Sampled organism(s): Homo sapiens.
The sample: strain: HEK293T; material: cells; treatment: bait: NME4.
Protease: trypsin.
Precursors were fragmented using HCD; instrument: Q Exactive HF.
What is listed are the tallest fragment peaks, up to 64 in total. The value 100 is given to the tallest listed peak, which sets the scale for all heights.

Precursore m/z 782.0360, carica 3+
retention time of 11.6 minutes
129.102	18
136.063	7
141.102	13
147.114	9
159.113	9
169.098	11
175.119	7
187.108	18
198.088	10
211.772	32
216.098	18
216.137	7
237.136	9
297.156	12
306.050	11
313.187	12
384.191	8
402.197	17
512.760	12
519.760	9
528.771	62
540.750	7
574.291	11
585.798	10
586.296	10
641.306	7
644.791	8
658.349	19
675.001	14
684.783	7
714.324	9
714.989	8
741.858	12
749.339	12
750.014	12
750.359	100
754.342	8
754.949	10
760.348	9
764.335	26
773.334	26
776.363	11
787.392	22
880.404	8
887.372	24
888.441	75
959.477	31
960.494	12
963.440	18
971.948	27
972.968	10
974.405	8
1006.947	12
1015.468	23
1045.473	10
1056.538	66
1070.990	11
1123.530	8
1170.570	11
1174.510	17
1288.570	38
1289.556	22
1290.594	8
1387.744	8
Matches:
1. VSQSPSKDSEENPATEERPEK - 0.99
Modifications: none; Calculated mass: 2343.0826 Da; Precursor mass error: +1.5 ppm; Explained intensity: 58%; Backbone bonds with an ion: 11 of 20; Protein match: Syntaxin-18 (STX18, Q9P2W9); Residues: 186-206; Measured neutral mass: 2343.086 Da
Peak assignments:
  129.102 y1-H2O
  147.114 y1
  159.113 a2
  169.098 b2-H2O
  187.108 b2
  198.088 internal-SQ-H2O
  216.098 internal-SQ
  297.156 b3-H2O
  313.187 internal-PSK
  384.191 b4-H2O
  402.197 b4
  519.760 y9-H2O(2+)
  528.771 y9(2+)
  585.798 y10(2+)
  586.296 y10(2+) 13C
  641.306 y11-H2O(2+)
  644.791 b12(2+)
  658.349 y5
  749.339 y13-H2O(2+)
  776.363 parent-NH3(3+)
  787.392 y6
  888.441 y7
  959.477 y8
  963.440 y17-NH3(2+)
  971.948 y17(2+)
  1006.947 y18-NH3(2+)
  1015.468 y18(2+)
  1045.473 b10
  1056.538 y9
  1070.990 y19-NH3(2+)
  1170.570 y10
  1174.510 b11
  1288.570 b12